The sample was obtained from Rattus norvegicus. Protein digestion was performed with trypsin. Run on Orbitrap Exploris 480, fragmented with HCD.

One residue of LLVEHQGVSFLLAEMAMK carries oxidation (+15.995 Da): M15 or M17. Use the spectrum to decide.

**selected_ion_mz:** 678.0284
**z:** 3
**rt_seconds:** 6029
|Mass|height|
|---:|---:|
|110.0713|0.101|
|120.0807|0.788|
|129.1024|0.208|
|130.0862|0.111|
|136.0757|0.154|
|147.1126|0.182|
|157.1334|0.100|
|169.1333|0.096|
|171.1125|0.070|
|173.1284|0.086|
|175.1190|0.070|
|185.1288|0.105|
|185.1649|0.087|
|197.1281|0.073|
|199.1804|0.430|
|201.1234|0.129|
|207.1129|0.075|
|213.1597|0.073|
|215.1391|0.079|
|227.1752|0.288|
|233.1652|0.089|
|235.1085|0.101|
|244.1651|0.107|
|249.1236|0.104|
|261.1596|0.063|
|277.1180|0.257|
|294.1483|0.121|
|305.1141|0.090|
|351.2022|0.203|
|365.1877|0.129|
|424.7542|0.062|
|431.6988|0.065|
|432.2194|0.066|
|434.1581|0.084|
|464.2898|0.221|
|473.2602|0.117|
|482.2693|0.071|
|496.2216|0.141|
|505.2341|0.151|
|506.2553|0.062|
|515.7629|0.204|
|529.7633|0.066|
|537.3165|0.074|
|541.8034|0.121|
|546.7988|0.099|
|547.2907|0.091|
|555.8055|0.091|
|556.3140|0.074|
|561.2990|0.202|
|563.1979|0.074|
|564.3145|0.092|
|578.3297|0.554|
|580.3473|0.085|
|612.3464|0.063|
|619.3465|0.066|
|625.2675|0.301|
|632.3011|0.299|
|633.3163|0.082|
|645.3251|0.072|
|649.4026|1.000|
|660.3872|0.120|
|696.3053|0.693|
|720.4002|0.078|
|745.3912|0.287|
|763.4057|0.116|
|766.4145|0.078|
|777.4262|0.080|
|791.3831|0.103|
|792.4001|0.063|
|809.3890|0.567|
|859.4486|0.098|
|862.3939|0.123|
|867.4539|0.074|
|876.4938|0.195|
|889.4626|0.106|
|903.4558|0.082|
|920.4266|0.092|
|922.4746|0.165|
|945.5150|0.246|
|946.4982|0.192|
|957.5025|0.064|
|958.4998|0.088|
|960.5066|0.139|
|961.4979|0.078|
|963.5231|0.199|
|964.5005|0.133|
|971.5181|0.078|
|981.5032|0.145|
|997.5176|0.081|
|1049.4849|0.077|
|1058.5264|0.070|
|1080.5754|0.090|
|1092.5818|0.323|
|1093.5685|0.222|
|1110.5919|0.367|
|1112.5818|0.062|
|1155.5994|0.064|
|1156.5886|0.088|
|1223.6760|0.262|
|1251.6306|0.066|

Site: M17. Peptide: LLVEHQGVSFLLAEMAM(ox)K. Ion evidence (y(2) at 294.1483 and y(3) at 365.1877) fits M17, not M15.

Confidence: 99%
Annotation: 110.0713 = H immonium; 120.0807 = F immonium; 129.1024 = y(1)-H2O; 130.0862 = y(1)-NH3; 147.1126 = y(1); 157.1334 = internal LA-CO; 185.1288 = internal LA; 185.1649 = internal LV-CO; 199.1804 = a(2); 207.1129 = internal SF-CO; 213.1597 = internal LV; 227.1752 = b(2); 233.1652 = internal FL-CO; 235.1085 = internal SF; 261.1596 = internal FL; 277.1180 = y(2)-NH3; 294.1483 = y(2); 365.1877 = y(3); 473.2602 = b(9)-H2O²⁺; 482.2693 = b(9)²⁺; 496.2216 = y(4); 546.7988 = b(10)-H2O²⁺; 547.2907 = b(10)-NH3²⁺; 555.8055 = b(10)²⁺; 612.3464 = b(11)²⁺; 625.2675 = y(5); 696.3053 = y(6); 720.4002 = b(6); 745.3912 = y(7)-CH4SO; 777.4262 = b(7); 791.3831 = y(7)-H2O; 809.3890 = y(7); 876.4938 = b(8); 903.4558 = y(16)²⁺; 922.4746 = y(8); 945.5150 = b(9)-H2O; 946.4982 = b(9)-NH3; 963.5231 = b(9); 1092.5818 = b(10)-H2O; 1093.5685 = b(10)-NH3; 1110.5919 = b(10); 1223.6760 = b(11)